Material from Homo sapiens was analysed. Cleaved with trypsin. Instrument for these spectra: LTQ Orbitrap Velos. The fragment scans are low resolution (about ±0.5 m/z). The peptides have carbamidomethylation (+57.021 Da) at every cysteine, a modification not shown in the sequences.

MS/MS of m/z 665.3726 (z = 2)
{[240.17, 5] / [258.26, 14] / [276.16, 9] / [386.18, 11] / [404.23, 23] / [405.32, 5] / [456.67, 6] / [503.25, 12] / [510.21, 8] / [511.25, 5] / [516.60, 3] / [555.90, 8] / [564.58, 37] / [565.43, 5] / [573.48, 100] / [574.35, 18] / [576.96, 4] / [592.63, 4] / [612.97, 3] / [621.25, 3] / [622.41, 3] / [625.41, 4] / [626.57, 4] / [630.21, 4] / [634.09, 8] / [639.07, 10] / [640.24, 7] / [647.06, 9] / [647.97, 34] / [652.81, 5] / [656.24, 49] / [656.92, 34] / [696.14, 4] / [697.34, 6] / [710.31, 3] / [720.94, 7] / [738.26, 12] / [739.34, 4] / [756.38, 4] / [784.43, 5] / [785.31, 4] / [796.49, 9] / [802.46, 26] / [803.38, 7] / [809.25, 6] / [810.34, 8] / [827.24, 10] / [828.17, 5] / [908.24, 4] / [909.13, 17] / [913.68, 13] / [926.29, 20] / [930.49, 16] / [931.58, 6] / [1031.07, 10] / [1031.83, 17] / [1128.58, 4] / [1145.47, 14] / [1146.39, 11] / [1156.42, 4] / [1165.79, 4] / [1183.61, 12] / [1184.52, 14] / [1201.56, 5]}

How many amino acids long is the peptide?
12 amino acid residues.

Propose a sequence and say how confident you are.
AINTQEVAVKEK [very strong, 99%]

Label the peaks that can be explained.
* 276.16 = y2
* 404.23 = y3
* 503.25 = y4
* 574.35 = y5
* 802.46 = y7
* 930.49 = y8
* 1145.47 = y10
* 573.48 = y10²⁺
* 756.38 = b7
* 1183.61 = b11
* 386.18 = y3-H2O
* 784.43 = y7-H2O
* 1128.58 = y10-NH3
* 510.21 = b5-H2O
* 738.26 = b7-H2O
* 810.34 = b8-NH3
* 656.24 = p-H2O²⁺
* 405.32 = y3 13C
* 803.38 = y7 13C
* 931.58 = y8 13C
* 1146.39 = y10 13C

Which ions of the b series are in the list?
b7 and b11.

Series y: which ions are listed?
y2, y3, y4, y5, y7, y8 and y10.

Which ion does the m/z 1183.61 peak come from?
mz=1183.61; ion=b11; description=the first 11 residues (AINTQEVAVKE), charge 1+